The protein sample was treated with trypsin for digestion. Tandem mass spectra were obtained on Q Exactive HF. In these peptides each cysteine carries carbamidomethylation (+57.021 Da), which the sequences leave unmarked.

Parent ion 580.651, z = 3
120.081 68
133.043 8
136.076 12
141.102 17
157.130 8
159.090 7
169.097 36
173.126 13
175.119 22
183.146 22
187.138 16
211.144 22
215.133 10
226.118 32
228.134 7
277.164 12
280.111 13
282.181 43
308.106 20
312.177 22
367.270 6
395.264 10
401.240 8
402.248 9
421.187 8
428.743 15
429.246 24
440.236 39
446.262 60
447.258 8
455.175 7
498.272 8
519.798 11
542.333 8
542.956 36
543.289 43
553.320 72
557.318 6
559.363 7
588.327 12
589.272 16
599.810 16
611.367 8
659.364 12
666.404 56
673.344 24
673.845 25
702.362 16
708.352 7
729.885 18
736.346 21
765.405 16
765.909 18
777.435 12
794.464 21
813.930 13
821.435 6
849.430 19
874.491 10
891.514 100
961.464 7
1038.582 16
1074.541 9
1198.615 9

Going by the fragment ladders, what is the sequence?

The precursor appears at m/z 580.651 with charge 3+; its neutral mass is 1738.931 Da.

Reading the y ions from the C-terminus, with water plus a proton (19.018) as the start:
y1 175.119: +156.101 = R
y2 312.177: +137.058 = H
y3 440.236: +128.059 = Q
y4 553.320: +113.084 = L/I
y5 666.404: +113.084 = L/I
y6 794.464: +128.060 = Q
y7 891.514: +97.050 = P
y8 1038.582: +147.068 = F
y9 1198.615: +160.033 = C(+57.02)
Taking the last y ion from MH+ leaves 541.32 = an unresolved gap

b series, N-terminal end first, starting from the mass of a proton (1.007):
b2 211.144: +210.137 = a gap that fits L/I + P (order open)
b3 282.181: +71.037 = A
b4 395.264: +113.083 = L/I
b5 542.333: +147.069 = F
b6 702.362: +160.029 = C(+57.02)
b7 849.430: +147.068 = F
b9 1074.541: +225.111 = a gap that fits P + Q (order open)

Reading, N- to C-terminus: <210.137>ALFCFPQLLQHR (unresolved stretches are given as masses). L = Leu or Ile.

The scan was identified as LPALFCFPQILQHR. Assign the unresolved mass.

Gap 210.137 -> LP (210.137)
The whole peptide comes to 1738.934 Da, against 1738.931 measured.

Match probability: 0.99
Fragment annotation:
y1+: 175.12
y2+: 312.18
y3+: 440.24
y4+: 553.32
y4++: 277.16
y5+: 666.40
y6+: 794.46
y7+: 891.51
y7++: 446.26
y8+: 1038.58
y8++: 519.80
y9+: 1198.62
y9++: 599.81
y10++: 673.34
y11++: 729.89
y12++: 765.41
y13++: 813.93
y13+++: 542.96
b2+: 211.14
b3+: 282.18
b4+: 395.26
b5+: 542.33
b6+: 702.36
b7+: 849.43
b9+: 1074.54
y6-NH3+: 777.44
y7-NH3+: 874.49
a2+: 183.15
a4+: 367.27
a7+: 821.44
PA-CO internal: 141.10
PA internal: 169.10
PQ internal: 226.12
FC-CO internal: 280.11
FC internal: 308.11
LFC internal: 421.19
PALF internal: 429.25
FCF internal: 455.18
PALFCF internal: 736.35
imm F: 120.08
imm C(cam): 133.04
y13+++ iso1: 543.29
y10++ iso1: 673.85
y12++ iso1: 765.91